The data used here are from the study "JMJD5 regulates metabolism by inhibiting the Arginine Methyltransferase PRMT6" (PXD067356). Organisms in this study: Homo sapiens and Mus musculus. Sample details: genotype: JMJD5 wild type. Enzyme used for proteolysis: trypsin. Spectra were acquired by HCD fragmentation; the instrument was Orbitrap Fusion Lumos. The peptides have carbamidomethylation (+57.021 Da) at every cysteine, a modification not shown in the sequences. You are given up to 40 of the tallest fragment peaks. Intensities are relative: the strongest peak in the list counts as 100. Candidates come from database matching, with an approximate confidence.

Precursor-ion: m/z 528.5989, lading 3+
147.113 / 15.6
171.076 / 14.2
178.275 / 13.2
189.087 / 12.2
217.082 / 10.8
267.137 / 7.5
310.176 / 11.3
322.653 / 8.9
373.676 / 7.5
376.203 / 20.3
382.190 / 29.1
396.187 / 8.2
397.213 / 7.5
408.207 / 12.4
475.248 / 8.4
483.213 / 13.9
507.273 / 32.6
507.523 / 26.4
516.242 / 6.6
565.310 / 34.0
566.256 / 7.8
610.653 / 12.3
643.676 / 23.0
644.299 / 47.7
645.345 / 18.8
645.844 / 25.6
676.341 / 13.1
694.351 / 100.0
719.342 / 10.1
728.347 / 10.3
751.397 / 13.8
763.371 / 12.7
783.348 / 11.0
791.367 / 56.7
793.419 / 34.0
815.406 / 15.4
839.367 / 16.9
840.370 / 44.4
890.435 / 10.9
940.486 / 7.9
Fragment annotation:
- 147.113: y_1
- 565.310: y_4
- 694.351: y_5
- 793.419: y_6
- 397.213: y_6^2
- 940.486: y_7
- 516.242: b_4
- 644.299: b_5
- 322.653: b_5^2
- 791.367: b_6
- 396.187: b_6^2
- 890.435: b_7
- 719.342: b_11^2
- 676.341: y_5-H2O
- 763.371: a_6
Call: TEREQFVEFRDK
How sure: 99%
Not ruled out: none found
Elemental formula: C69H106N20O23; Share of listed intensity explained: 47%; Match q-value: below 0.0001; Neutral mass: 1582.775 Da; Order not fixed by the main ion series: T1-E4, F9-D11